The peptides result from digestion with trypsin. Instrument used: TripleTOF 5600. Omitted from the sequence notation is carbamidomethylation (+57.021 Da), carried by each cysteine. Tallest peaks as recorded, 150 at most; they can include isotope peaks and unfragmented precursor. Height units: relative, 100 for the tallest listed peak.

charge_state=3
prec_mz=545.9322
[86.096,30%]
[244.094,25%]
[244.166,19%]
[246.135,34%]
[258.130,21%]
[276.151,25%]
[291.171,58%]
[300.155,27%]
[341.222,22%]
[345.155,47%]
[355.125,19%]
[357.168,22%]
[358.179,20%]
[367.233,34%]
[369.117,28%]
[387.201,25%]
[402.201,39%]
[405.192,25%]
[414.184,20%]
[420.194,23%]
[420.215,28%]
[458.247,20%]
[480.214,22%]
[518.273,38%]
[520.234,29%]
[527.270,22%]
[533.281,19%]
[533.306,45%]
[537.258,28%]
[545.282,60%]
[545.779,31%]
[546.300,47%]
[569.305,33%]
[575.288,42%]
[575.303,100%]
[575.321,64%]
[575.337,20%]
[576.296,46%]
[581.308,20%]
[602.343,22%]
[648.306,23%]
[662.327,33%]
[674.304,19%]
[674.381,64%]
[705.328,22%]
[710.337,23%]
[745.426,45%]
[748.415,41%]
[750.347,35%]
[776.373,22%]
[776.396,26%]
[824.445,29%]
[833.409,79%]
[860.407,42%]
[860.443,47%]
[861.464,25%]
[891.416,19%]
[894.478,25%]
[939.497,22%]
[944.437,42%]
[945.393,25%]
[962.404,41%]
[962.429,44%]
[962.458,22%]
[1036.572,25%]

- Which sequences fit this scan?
  IDQYQGADAVGLEEK
Estimated probability: 99%
Alternative assignments: nothing close

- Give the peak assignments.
  immonium L/I 86.096; internal GAD 244.094; y(2) 276.151; internal AVGL 341.222; y(3) 405.192; internal QYQ 420.194; y(4) 518.273; b(4) 520.234; y(5) 575.303; b(5) 648.306; y(6) 674.381; b(6) 705.328; y(7) 745.426; b(7) 776.373; y(8) 860.443; b(9)-NH3 945.393; b(9) 962.429

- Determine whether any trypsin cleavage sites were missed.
  None were missed.